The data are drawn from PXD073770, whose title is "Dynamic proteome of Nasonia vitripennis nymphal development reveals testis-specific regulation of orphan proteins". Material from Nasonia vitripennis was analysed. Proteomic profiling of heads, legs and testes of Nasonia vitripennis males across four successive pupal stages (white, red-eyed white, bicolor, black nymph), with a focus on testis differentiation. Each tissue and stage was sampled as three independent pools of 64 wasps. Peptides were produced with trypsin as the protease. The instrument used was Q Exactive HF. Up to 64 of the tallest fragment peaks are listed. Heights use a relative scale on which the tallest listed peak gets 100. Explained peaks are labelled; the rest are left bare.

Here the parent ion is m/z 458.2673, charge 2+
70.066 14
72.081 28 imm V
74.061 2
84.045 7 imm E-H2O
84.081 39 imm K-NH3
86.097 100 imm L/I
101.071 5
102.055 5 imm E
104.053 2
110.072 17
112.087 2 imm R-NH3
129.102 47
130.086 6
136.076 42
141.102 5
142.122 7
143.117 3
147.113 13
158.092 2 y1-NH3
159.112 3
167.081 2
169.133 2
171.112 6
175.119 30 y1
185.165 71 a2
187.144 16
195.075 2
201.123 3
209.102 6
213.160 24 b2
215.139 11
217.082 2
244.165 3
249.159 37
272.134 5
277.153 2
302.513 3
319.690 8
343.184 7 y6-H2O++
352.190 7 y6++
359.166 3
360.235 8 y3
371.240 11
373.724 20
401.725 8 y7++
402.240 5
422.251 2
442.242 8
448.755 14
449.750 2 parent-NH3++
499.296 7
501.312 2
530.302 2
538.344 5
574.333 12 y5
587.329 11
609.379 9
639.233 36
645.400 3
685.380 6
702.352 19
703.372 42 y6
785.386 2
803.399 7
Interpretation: LVEDVGKR [95%]
Calculated monoisotopic mass: 914.5185 Da
Bond coverage: 5 of 7
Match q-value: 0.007
Protein match: glutamate dehydrogenase [NAD(P)(+)] (100123602, A0A7M7GH58)
Location: 73-80
Measured neutral mass: 914.520 Da